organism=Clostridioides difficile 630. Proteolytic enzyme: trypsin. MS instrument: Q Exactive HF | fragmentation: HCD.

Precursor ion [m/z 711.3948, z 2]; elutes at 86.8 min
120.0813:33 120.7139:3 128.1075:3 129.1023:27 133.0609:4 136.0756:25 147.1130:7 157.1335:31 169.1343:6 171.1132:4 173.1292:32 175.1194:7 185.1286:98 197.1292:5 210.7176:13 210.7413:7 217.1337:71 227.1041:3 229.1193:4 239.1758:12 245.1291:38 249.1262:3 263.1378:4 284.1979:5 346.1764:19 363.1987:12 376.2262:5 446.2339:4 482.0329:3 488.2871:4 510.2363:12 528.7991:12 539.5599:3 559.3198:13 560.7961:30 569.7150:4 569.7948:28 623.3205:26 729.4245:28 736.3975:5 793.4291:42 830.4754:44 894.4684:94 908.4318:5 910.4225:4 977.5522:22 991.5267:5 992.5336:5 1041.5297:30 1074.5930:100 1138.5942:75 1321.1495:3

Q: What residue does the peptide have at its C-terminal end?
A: R, arginine.

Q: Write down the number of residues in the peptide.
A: The peptide has 13 residues.

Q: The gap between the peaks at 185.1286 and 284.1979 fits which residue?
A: They sit 99.0693 apart, and that matches valine (V) (residue mass 99.0684).

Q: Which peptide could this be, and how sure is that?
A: LAVPFTGIIM(ox)STR
Probability: 99%

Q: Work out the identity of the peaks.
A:
ion	m/z
Imm-F	120.08
a2	157.13
VP-CO internal	169.13
AV internal	171.11
y1	175.12
b2	185.13
VP internal	197.13
PF-CO internal	217.13
PF internal	245.13
b3	284.20
y3-NH3	346.18
y3	363.20
y4-CH4SO	446.23
y4	510.24
y5-CH4SO	559.32
y10-H2O^2	560.80
y10^2	569.79
y5	623.32
y7-CH4SO	729.42
y6	736.40
y7	793.43
y8-CH4SO	830.48
y8	894.47
y9	1041.53
y10-CH4SO	1074.59
y10	1138.59

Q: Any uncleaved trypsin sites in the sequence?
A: Missed sites: 0.

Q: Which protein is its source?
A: Thiamine biosynthesis protein ThiH (thiH, Q185U4), residues 295 to 307.